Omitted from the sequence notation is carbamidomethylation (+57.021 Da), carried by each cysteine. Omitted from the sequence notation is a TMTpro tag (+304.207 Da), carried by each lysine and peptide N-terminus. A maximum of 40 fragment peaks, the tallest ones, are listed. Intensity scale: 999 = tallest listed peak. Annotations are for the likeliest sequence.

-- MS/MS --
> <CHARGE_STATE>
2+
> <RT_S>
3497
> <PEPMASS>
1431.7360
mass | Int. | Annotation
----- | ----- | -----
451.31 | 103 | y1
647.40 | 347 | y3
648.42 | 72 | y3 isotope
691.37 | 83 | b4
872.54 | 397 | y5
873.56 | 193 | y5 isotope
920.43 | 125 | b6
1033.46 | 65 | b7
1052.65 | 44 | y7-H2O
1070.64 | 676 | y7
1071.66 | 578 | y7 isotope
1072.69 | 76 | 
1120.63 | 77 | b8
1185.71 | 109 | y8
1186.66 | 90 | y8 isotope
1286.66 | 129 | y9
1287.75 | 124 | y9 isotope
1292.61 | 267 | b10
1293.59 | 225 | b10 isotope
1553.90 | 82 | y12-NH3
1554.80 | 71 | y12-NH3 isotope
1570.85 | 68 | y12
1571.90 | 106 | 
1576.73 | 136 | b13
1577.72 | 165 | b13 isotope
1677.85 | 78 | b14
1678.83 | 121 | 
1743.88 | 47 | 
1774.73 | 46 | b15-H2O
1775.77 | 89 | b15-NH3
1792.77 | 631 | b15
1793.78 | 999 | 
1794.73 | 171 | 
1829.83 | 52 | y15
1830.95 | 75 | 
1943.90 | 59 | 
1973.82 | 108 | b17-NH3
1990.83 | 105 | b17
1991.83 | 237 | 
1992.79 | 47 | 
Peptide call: GVDDNDISGDQGVTDPTPQPVK
Confidence: very strong, 99%
Molecular formula: C109[13C]14H198N28[15N]4O45 | Theoretical neutral mass: 2861.4540 Da | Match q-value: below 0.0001 | Taxon: Streptomyces formicae | Neutral mass: 2861.457 Da | Order taken from the database: G1-D4, N5-D6, G9-D10, Q11-V13, P16-T17, P18-Q19, P20-V21

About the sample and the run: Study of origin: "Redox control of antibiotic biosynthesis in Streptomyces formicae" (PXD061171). The sample was taken from Streptomyces formicae. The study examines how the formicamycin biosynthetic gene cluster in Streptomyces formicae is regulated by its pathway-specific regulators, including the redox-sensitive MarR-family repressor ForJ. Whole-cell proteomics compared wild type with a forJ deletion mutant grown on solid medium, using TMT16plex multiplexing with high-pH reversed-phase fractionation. The sample: material: whole-cell biomass; medium: SFM agar; time: 5 days growth. Digestion protease: trypsin. Fragmentation: CID; instrument: Orbitrap Eclipse. The fragment scans are low resolution (about ±0.5 m/z).